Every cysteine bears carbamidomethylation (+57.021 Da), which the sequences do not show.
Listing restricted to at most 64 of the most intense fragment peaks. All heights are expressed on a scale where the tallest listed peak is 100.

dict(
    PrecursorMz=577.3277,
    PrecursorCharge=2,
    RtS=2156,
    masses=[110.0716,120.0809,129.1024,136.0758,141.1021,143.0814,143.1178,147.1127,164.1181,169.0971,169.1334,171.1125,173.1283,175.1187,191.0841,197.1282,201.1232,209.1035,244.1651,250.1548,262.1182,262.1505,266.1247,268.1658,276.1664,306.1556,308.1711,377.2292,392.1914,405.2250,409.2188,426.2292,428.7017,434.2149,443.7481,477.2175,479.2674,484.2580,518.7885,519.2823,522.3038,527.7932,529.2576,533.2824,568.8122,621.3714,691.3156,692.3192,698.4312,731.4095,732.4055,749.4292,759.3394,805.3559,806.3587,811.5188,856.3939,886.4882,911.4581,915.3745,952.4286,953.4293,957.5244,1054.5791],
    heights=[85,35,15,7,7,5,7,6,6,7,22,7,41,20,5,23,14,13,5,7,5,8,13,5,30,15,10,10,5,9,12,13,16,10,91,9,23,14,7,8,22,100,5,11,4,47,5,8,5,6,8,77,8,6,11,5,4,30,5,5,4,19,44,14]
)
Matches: {"VPAHQVLFSR": "99%"}
Formula: C53H84N16O13
Precursor mass error: +0.4 ppm
Explained intensity: 72%
Backbone bonds with an ion: 9 of 9
Order taken from the database: none
Assignments: y_1 at 175.12, y_2 at 262.15, y_3 at 409.22, y_4 at 522.30, y_5 at 621.37, y_6 at 749.43, y_7 at 886.49, y_7++ at 443.75, y_8 at 957.52, y_8++ at 479.27, y_9 at 1054.58, y_9++ at 527.79, b_2 at 197.13, b_3 at 268.17, b_4 at 405.23, b_5 at 533.28, y_3-NH3 at 392.19, y_6-NH3 at 732.41, y_9-H2O++ at 518.79, y_9-NH3++ at 519.28, b_3-H2O at 250.15, a_2 at 169.13, a_4 at 377.23, precursor-NH3++ at 568.81, internal PA-CO at 141.10, internal PA at 169.10, internal AH at 209.10, internal HQ at 266.12, internal PAH at 306.16, internal PAHQ at 434.21, Imm-H at 110.07, Imm-F at 120.08

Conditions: Biological source: Homo sapiens. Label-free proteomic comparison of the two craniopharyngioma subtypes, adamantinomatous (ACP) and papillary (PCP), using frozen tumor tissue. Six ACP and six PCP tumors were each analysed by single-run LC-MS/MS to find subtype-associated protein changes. Sample conditions: material: tumor tissue; clinical group: papillary craniopharyngioma. Cleavage enzyme: trypsin. Run on Q Exactive Plus, fragmented with HCD.